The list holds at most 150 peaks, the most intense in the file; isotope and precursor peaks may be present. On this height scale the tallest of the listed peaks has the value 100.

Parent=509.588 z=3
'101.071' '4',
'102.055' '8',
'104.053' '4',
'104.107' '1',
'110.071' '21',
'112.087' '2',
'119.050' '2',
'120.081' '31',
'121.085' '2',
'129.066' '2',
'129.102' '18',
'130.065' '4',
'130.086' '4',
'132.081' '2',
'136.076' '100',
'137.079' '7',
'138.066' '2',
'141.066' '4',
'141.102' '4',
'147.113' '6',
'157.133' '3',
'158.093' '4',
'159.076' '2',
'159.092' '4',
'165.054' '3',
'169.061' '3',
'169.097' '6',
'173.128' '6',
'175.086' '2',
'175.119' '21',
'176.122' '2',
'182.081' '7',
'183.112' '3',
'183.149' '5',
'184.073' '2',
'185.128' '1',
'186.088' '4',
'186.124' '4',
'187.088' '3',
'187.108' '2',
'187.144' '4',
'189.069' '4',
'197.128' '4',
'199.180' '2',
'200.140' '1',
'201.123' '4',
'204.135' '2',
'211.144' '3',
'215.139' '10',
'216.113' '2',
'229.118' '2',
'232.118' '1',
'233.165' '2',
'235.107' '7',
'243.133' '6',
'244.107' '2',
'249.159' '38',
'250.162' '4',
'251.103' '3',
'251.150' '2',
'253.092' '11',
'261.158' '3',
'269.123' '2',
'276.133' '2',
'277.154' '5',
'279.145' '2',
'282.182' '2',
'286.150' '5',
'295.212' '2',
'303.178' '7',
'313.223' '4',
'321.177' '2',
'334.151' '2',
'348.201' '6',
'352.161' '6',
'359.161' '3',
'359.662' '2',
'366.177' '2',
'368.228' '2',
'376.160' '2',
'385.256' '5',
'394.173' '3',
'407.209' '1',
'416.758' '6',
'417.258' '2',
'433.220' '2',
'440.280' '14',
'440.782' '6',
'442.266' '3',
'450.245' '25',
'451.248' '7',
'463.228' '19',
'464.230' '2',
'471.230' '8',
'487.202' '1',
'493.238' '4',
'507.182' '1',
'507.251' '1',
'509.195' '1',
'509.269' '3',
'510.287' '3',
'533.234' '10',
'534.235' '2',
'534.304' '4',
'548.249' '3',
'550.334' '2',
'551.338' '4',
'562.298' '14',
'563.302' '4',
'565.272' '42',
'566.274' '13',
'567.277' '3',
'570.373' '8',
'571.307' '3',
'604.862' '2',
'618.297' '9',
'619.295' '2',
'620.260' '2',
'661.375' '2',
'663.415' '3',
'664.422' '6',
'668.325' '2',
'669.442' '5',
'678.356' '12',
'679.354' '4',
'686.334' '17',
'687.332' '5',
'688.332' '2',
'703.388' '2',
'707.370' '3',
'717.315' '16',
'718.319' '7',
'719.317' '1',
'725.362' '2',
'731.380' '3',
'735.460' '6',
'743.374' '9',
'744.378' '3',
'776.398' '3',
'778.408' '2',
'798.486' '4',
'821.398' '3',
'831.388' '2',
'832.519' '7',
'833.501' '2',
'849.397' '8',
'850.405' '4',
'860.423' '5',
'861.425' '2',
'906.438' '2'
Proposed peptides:
  KALEEDYLDFQR, very strong
Elemental formula: C68H103N17O23 | Matched intensity: 41% | Protein match: Septin-2 (Septin2, P54359) | Species: Drosophila melanogaster
Explained peaks:
ion	m/z
imm(Y)	136.076
y(4)	565.272
imm(F)	120.081
y(3)	450.245
y(1)	175.119
b(6)	686.334
y(4) 13C	566.274
y(5)	678.356
b(7)	849.397
imm(E)	102.055
y(2)	303.178
imm(Y) 13C	137.079
y(3) 13C	451.248
b(5)-H2O^2	277.154
b(6) 13C	687.332
y(2)-NH3	286.150
imm(Q)	101.071
y(1)-NH3	158.093
b(7) 13C	850.405
y(5) 13C	679.354
b(3)	313.223
b(5)	571.307
b(2)-NH3	183.112
b(4)	442.266
y(4)-NH3	548.249
y(4) 13C2	567.277
a(7)	821.398
b(6)-H2O	668.325
y(1) 13C	176.122
imm(R-NH3)	112.087
b(7)-H2O	831.388
y(3)-NH3	433.220
imm(F) 13C	121.085
b(3)-H2O	295.212
b(6) 13C2	688.332
LEED internal	487.202
b(2)	200.140

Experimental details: Source organism: Drosophila melanogaster. Enzyme: trypsin. How were the spectra acquired? On Q Exactive, using HCD.